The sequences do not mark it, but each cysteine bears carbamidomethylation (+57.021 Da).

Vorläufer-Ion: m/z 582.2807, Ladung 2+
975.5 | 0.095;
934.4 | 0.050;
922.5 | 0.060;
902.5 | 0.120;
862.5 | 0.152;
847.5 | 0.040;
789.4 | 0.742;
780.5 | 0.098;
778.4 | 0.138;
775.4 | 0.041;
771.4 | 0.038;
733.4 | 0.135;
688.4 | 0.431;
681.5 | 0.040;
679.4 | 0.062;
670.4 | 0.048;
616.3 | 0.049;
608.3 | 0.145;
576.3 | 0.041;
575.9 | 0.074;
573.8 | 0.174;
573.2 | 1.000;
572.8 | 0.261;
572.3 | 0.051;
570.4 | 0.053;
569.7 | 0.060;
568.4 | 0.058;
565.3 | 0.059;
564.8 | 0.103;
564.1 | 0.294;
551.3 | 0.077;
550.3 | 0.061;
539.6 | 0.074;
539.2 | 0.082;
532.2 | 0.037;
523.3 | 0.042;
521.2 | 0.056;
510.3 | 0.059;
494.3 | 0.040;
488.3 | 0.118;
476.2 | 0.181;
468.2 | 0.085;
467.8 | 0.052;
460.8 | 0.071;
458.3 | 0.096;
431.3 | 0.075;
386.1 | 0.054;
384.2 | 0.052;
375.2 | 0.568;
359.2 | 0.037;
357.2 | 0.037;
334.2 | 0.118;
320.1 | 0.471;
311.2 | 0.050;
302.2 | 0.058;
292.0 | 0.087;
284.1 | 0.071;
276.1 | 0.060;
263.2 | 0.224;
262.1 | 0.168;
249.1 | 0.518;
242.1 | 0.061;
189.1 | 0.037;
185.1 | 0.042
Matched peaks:
| m/z | ion |
|---|---|
| 276.1 | y2 +EK |
| 688.4 | y6 |
| 789.4 | y7 +T |
| 902.5 | y8 +I |
| 262.1 | b2 +M[Oxidation]N |
| 375.2 | b3 +I |
| 476.2 | b4 +T |
| 775.4 | b7 +PSD |
| 670.4 | y6-H2O |
| 771.4 | y7-H2O |
| 357.2 | b3-H2O |
| 458.3 | b4-H2O |
Best hit: M[Oxidation]NITPSDLEK
Match confidence: almost certain, 99%
Bonds covered: 5 of 9
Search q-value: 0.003
Protein match: Uncharacterized protein (AB1Y20_022036, A0AB34JER3)
Precursor neutral mass: 1162.547 Da
Residues whose order the peaks leave open: M1-N2, P5-D7, E9-K10

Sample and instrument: The sample analysed here came from Prymnesium parvum. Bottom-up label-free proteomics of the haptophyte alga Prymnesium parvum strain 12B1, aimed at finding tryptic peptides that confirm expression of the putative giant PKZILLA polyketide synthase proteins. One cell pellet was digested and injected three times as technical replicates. Experimental condition: strain: 12B1; material: lyophilized cell pellet; extract: tryptic peptides (urea/SDS lysate). Proteins were subjected to digestion with trypsin. Peptides were fragmented with CID and the spectra were recorded on Orbitrap Fusion. Low-resolution MS/MS; allow 0.5 m/z on fragment masses.